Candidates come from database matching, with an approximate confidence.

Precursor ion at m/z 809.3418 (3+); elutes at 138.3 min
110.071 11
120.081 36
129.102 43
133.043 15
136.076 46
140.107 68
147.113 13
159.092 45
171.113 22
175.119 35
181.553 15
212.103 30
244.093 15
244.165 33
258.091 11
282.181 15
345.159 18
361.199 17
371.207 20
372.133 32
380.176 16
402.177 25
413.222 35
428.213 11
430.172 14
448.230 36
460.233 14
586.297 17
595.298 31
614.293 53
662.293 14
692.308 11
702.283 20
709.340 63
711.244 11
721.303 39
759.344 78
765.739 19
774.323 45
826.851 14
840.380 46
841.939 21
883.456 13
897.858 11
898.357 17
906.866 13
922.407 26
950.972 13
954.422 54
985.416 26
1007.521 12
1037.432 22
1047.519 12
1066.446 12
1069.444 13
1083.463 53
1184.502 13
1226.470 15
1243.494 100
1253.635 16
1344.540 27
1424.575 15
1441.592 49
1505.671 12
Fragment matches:
m/z 175.119: y1
m/z 361.199: y2
m/z 448.230: y3
m/z 595.298: y4
m/z 709.340: y5
m/z 840.380: y6
m/z 954.422: y7
m/z 1083.463: y8
m/z 1243.494: y9
m/z 1344.540: y10
m/z 1441.592: y11
m/z 721.303: y11++
m/z 826.851: y13++
m/z 906.866: y14++
m/z 244.093: b3
m/z 430.172: b4
m/z 614.293: b5
m/z 774.323: b6
m/z 985.416: b8
m/z 692.308: y5-NH3
m/z 1066.446: y8-NH3
m/z 1226.470: y9-NH3
m/z 1424.575: y11-NH3
m/z 897.858: y14-H2O++
m/z 898.357: y14-NH3++
m/z 402.177: a4
m/z 586.297: a5
m/z 212.103: PN internal
m/z 258.091: C(cam)P internal
m/z 345.159: K(prop)C(cam) internal
m/z 371.207: WK(prop) internal
m/z 372.133: C(cam)PN internal
m/z 120.081: imm F
m/z 133.043: imm C(cam)
m/z 159.092: imm W
Assignment: AGDWK(prop)C(cam)PNPTC(cam)ENMNFSWR (90%)
Modifications: propionylation on K5, carbamidomethylation on C6 and carbamidomethylation on C11; Molecular formula: C104H148N30O32S3; Monoisotopic mass: 2425.0038 Da; Explained intensity: 62%; Backbone bonds with an ion: 15 of 18; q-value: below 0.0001; Species: Homo sapiens; Precursor neutral mass: 2425.004 Da

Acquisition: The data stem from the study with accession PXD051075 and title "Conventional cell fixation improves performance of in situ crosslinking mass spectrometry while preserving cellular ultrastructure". Species in the dataset: Escherichia coli and Homo sapiens. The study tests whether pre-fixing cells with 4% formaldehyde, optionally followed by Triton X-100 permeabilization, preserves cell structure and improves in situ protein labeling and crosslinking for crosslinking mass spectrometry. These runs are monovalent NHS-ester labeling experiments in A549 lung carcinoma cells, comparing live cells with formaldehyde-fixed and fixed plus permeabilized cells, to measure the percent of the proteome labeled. Experimental condition: strain: A549; material: cells; treatment: 4% formaldehyde fixation; dose: 1 mM labeling reagent; time: 30 min labeling; medium: Ham's F-12K with 10% FBS. The enzyme used for digestion was trypsin. Acquisition details: instrument Orbitrap Eclipse, fragmentation HCD.